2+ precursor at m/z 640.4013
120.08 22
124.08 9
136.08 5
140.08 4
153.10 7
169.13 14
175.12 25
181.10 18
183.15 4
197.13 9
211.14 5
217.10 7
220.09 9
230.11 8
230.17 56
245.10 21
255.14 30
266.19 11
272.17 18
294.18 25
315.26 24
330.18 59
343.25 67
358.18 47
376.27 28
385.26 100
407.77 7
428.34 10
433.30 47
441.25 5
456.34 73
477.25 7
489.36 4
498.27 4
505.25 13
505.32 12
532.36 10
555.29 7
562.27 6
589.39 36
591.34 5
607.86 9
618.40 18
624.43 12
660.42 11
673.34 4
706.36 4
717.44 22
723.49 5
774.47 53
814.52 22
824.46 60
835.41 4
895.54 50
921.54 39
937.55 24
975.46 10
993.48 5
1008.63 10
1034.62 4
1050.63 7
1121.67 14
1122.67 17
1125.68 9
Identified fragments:
y1 175.12
y2 272.17
y3 385.26
y8 824.46
y9 937.55
b1 343.25
b2 456.34
b4 624.43
b5 723.49
b7 895.54
b8 1008.63
y2-17 255.14
a1 315.26
a2 428.34
whole tag 230.17
Putative peptide: [TMT6plex]-LLPAVGDLPR
P(correct): 0.99
Not ruled out: none close
Modifications: a TMT 6/10/11-plex tag on the N-terminus; Elemental formula: C56[13C]4H103N14[15N]O15; Calculated mass: 1278.7863 Da; Share of listed intensity explained: 44%; Cleavages seen: 7 of 9; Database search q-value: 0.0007; Observed mass: 1278.788 Da; Specificity: one end was not made by the enzyme; Order not shown by the fragments: P3-A4, G6-D7

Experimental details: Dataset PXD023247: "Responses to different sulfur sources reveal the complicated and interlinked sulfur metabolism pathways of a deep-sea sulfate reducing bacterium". The sample was sourced from Oceanidesulfovibrio marinus. The sample: run type: fraction series; strain: CS1; material: cells. The proteins had been digested by trypsin. Instrument used: Q Exactive Plus. Fragmentation used: HCD.